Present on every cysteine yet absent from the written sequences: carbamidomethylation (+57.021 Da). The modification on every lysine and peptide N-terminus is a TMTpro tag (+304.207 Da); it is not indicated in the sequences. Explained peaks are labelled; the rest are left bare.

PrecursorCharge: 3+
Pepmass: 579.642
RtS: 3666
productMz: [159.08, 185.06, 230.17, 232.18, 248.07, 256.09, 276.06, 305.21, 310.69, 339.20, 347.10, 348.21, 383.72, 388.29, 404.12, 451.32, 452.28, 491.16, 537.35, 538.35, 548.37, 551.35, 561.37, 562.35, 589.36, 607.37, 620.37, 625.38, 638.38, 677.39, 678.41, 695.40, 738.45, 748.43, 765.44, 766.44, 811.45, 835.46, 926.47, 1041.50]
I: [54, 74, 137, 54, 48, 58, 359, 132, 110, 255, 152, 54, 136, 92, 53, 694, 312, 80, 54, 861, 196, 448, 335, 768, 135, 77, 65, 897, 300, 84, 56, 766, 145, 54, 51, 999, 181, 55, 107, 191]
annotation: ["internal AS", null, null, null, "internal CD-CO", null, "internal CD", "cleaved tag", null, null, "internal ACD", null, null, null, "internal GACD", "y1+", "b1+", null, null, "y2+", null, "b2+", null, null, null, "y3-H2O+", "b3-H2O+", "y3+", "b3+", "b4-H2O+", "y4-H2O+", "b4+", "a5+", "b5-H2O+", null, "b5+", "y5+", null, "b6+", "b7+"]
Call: FVSGACDASSK - 99%
Mods: only the fixed ones
Molecular formula: C62[13C]14H123N15[15N]4O24S
Theoretical neutral mass: 1735.9060 Da
Intensity explained: 73%
Bonds covered: 10 of 10
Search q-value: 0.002
Taxon: Homo sapiens
Termini: one end was not made by the enzyme

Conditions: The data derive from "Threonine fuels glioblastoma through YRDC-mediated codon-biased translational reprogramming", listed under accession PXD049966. Organism(s): Homo sapiens. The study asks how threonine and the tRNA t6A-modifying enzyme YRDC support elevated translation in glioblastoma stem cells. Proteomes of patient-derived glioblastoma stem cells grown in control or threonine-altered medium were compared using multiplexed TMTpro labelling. Sample conditions: strain: GSC456; material: glioblastoma stem cells; health: glioblastoma; fraction: 04. Proteins were digested with trypsin. Spectra were acquired by HCD fragmentation; the instrument was Orbitrap Fusion Lumos.